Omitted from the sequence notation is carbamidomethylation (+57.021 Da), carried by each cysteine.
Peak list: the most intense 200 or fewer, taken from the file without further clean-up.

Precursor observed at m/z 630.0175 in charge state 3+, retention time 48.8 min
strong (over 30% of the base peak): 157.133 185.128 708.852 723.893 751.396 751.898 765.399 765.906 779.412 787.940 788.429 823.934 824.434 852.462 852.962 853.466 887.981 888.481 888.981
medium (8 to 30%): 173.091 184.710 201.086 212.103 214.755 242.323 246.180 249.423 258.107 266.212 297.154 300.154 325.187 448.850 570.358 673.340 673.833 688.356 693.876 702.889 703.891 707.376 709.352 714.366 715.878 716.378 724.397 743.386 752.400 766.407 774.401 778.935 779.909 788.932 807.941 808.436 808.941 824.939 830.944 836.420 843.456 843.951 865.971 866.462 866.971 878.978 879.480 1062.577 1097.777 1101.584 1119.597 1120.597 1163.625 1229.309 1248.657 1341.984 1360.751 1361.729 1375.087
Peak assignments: 157.133 = a2, 185.128 = b2, 212.103 = GPG internal, 246.180 = y2, 258.107 = AEG internal, 300.154 = EGI internal, 325.187 = GPGI internal, 570.358 = y6, 702.889 = y13^2+, 778.935 = y15-H2O^2+, 787.940 = y15^2+, 836.420 = y8, 843.456 = y16-H2O^2+, 843.951 = y16-H2O^2+ isotope, 852.462 = y16^2+, 852.962 = y16^2+ isotope, 853.466 = y16^2+ 2nd isotope, 878.978 = y17-H2O^2+, 879.480 = y17-H2O^2+ isotope, 887.981 = y17^2+, 888.481 = y17^2+ isotope, 888.981 = y17^2+ 2nd isotope, 1062.577 = y10, 1163.625 = y11
Shortlist:
1. IAEGILQTLIEVGPGIVK and a calcium ion in place of two protons (+37.947 Da), position not fixed by the fragments (90%)
Protein match: Iron-containing alcohol dehydrogenase (Fjoh_0760, A5FLW9); Species: Flavobacterium johnsoniae; Measured neutral mass: 1887.031 Da

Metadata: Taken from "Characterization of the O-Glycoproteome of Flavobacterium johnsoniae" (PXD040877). The origin of the sample is Flavobacterium johnsoniae UW101. The study characterises the O-glycoproteome of the gliding Bacteroidota bacterium Flavobacterium johnsoniae, identifying glycosylation sites and the major glycan structure. Cells were fractionated into membrane (cell envelope), soluble and culture fluid fractions. Each fraction was separated by SDS-PAGE into 12 bands and analysed. Sample conditions: strain: UW101; material: soluble fraction; extract: SDS-PAGE gel bands, trypsin digest. The proteins underwent trypsin digestion. Instrument of acquisition: Orbitrap Fusion Lumos.